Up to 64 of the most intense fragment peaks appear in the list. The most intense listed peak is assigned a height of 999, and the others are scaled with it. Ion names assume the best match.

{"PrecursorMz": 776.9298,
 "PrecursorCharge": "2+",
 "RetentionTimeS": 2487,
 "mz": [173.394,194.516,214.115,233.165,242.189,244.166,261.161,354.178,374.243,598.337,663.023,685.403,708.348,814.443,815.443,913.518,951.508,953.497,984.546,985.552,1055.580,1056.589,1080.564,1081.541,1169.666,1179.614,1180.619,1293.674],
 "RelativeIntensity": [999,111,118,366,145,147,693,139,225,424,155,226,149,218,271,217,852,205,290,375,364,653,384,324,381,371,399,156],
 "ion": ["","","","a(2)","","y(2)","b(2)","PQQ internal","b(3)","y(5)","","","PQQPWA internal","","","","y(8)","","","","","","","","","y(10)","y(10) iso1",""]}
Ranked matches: {"LFIVEPQQPWAPK": "99%"}
Modifications: none
Calculated monoisotopic mass: 1551.8449 Da
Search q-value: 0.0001
Species: Ferrimicrobium acidiphilum

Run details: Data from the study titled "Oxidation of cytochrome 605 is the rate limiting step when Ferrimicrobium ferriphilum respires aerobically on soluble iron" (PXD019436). Organism of origin: Ferrimicrobium acidiphilum DSM 19497. The sample was digested using trypsin. Acquisition details: instrument Orbitrap Fusion, fragmentation HCD.